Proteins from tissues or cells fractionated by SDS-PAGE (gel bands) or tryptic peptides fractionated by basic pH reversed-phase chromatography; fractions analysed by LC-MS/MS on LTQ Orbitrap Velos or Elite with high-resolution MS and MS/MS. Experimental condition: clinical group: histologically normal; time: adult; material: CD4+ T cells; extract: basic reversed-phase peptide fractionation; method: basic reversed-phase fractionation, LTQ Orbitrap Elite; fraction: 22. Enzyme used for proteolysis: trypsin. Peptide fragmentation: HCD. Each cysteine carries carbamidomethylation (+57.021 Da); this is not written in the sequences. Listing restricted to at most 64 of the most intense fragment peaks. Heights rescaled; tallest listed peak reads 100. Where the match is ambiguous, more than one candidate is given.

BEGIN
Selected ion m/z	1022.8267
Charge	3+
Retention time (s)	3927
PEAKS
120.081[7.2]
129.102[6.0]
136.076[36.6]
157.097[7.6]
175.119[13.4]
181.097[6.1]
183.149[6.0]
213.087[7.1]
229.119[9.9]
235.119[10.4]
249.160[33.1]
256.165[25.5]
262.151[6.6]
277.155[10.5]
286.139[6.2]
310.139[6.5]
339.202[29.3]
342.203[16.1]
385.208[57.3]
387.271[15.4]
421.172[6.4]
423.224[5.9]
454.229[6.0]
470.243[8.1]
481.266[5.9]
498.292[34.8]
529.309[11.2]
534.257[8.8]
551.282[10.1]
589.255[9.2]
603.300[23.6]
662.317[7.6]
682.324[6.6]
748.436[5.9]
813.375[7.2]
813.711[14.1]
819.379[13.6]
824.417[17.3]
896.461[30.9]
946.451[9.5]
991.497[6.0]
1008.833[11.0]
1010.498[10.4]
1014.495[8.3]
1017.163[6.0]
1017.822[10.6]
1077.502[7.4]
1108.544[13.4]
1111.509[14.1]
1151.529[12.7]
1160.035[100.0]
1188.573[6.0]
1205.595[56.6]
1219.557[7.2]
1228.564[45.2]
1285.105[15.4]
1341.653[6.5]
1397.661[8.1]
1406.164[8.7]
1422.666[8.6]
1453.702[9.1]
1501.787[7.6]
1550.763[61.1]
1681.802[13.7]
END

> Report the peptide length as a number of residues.
The peptide is 26 residues long.

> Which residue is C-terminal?
Arginine [R].

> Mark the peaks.
a1+ at 129.10; b1+ at 157.10; y1+ at 175.12; internal VE at 229.12; internal HP at 235.12; b2+ at 256.17; internal VEL at 342.20; b3+ at 385.21; y3+ at 387.27; b4+ at 498.29; b6+ at 748.44; y14++ at 824.42; y16++ at 946.45; p-NH3+++ at 1017.16; y19++ at 1111.51; y20-NH3++ at 1151.53; y20++ at 1160.04; y21-H2O++ at 1219.56; y21++ at 1228.56; y22++ at 1285.11; y23++ at 1341.65; y24-NH3++ at 1397.66; y24++ at 1406.16

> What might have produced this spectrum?
(carb)-LVELIHPSQDEDRQSNASQTLCDIVR
Confidence in the match: very likely, 85%

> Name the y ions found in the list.
y1, y3, y14, y16, y19, y20, y21, y22, y23 and y24.